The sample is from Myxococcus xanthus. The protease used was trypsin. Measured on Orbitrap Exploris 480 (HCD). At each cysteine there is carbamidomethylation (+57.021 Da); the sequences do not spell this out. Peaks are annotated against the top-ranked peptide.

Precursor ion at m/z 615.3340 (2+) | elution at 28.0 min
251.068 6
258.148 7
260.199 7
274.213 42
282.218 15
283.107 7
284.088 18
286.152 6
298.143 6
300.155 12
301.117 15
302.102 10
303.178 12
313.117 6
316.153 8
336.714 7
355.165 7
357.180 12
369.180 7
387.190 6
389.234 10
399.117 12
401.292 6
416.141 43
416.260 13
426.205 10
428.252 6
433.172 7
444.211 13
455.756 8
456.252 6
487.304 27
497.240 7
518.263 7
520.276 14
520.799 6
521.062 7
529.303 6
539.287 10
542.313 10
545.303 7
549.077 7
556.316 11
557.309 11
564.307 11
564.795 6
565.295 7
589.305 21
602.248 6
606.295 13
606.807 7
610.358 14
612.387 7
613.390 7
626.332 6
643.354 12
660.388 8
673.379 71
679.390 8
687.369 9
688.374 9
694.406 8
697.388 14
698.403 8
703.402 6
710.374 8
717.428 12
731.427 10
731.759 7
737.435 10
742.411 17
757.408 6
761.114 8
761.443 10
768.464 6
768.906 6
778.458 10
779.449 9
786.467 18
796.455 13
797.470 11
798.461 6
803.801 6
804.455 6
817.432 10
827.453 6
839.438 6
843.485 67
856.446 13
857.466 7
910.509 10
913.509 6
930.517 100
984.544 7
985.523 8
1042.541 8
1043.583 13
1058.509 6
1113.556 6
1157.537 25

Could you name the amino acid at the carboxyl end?
Arginine, i.e. R.

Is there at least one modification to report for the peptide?
Modifications to report: none.

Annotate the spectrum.
  303.178 y2+
  416.260 y3+
  487.304 y4+
  673.379 y5+
  786.467 y6+
  843.485 y7+
  930.517 y8+
  1043.583 y9+
  300.155 b3+
  387.190 b4+
  444.211 b5+
  286.152 y2-NH3+
  369.180 b4-H2O+
  426.205 b5-H2O+
  539.287 b6-H2O+
  316.153 int DIS

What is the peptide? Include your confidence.
ADISGLWALQR
Assignment confidence: near certain

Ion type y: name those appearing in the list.
y2, y3, y4, y5, y6, y7, y8 and y9.

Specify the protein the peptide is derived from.
DNA mismatch repair protein MutT (BHS09_30265, A0AAE6G5G1), residues 420 to 430 (not unique: other genes encoding it, 1).

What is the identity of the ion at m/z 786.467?
The identity of the m/z 786.467 peak is y6+: the last 6 residues (LWALQR), charge 1+.